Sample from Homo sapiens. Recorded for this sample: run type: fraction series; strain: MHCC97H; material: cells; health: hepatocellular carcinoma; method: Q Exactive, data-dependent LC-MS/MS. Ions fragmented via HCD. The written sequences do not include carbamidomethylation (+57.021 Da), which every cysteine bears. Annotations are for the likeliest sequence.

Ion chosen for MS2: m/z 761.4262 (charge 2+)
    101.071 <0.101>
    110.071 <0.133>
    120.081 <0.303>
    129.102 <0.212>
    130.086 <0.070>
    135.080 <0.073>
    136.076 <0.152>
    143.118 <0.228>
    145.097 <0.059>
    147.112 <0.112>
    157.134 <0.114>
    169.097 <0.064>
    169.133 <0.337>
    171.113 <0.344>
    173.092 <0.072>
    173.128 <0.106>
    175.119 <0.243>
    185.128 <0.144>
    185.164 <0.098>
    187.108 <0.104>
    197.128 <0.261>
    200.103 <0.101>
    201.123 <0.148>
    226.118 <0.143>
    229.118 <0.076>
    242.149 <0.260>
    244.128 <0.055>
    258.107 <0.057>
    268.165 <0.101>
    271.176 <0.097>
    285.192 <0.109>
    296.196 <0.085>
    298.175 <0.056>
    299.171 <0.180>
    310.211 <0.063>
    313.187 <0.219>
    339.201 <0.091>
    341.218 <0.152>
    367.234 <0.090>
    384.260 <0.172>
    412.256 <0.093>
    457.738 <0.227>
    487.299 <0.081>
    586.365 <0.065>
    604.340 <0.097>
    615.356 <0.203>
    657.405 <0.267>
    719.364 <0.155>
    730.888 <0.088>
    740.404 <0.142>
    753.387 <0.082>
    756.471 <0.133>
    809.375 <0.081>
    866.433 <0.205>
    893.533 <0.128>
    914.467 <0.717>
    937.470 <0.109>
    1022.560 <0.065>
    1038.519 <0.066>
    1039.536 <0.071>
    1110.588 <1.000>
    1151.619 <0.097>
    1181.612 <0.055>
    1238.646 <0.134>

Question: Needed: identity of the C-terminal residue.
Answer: R (arginine).

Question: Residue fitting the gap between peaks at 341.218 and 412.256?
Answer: Here the gap is 71.038, a match for alanine (A) with its residue mass of 71.037.

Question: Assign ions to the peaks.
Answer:
* 1110.588 = y10
* 914.467 = y8
* 171.113 = b2
* 242.149 = int LGA
* 175.119 = y1
* 143.118 = a2
* 457.738 = y8++
* 313.187 = int LQA
* 615.356 = y5
* 384.260 = a5
* 341.218 = b4
* 226.118 = int GAP
* 1238.646 = y12
* 101.071 = imm Q
* 268.165 = int APV
* 412.256 = b5
* 339.201 = int LGAP

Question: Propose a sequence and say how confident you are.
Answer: AVLGAPVPSDLQAQR
Reliability: 99%

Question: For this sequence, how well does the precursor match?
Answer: Error +4.4 ppm vs. calculated m/z 761.4228.

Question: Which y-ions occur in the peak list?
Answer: y1, y5, y8, y10 and y12.